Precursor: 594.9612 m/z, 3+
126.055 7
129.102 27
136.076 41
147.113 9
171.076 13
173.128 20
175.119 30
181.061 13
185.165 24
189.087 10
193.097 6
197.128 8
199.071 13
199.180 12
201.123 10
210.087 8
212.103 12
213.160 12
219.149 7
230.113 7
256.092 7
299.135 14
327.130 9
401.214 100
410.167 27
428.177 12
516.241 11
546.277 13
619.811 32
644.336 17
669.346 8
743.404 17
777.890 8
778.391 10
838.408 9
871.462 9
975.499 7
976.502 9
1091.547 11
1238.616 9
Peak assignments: [(175.119, "y1 +R"), (401.214, "y3 +PE"), (516.241, "y4 +D"), (644.336, "y5 +K"), (743.404, "y6 +V"), (871.462, "y7 +Q"), (1091.547, "y9 +GY"), (546.277, "y9++"), (1238.616, "y10 +F"), (619.811, "y10++"), (669.346, "y11++ +V"), (199.071, "b2-H2O"), (256.092, "b3-H2O"), (327.130, "b4-H2O"), (428.177, "b5-H2O"), (189.087, "a2"), (173.128, "internal TV-CO"), (201.123, "internal TV"), (212.103, "internal GAT-H2O"), (230.113, "internal GAT"), (136.076, "Y immonium")]
Candidate: ESGATVFGYQVKDPER
Match probability: 0.99
Molecular formula: C78H119N21O27
Precursor error: +1.9 ppm
Intensity explained: 63%
Protein: Glucose-1-phosphate thymidylyltransferase (rmlA, B6EHC7)
Residues: 127-142
Taxon: Aliivibrio salmonicida
Order not shown by the fragments: E1-T5, G8-Y9, P14-E15

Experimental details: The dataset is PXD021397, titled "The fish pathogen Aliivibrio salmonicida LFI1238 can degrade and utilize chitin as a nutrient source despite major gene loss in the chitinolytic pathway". Taxon: Aliivibrio salmonicida LFI1238. The sample: strain: LFI1238; medium: minimal medium with 1% beta-chitin as sole carbon source; time: mid-exponential phase. Protein cleavage by trypsin. MS/MS on Q Exactive, fragmentation by HCD.